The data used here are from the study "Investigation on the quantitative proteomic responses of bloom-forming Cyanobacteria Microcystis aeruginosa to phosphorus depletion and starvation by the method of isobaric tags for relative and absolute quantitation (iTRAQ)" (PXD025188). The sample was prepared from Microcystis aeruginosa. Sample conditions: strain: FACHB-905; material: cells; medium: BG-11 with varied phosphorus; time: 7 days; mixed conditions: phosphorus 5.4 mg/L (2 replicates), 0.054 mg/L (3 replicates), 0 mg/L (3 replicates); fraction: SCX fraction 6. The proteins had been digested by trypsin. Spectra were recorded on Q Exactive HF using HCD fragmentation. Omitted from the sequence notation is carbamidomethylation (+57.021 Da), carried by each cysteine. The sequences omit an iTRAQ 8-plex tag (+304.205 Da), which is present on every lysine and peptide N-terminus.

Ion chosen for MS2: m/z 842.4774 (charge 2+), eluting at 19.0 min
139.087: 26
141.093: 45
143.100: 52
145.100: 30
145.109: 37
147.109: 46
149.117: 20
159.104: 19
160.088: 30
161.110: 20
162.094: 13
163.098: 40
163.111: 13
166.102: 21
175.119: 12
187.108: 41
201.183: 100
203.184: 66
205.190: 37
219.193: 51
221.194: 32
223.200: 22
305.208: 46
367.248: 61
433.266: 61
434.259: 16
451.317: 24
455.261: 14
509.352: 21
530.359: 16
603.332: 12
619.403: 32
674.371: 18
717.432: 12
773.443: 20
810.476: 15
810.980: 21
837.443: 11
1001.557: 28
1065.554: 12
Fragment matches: [(187.108, "y2 +PA"), (619.403, "y3 +K"), (433.266, "b1 +Q"), (837.443, "b5"), (1065.554, "b7 +IN[+0.9840]"), (773.443, "b5-64"), (1001.557, "b7-64")]
Proposed peptide: QSM[+15.9949]AVIN[+0.9840]KPA
Assignment confidence: 0.40
Precursor neutral mass: 1682.940 Da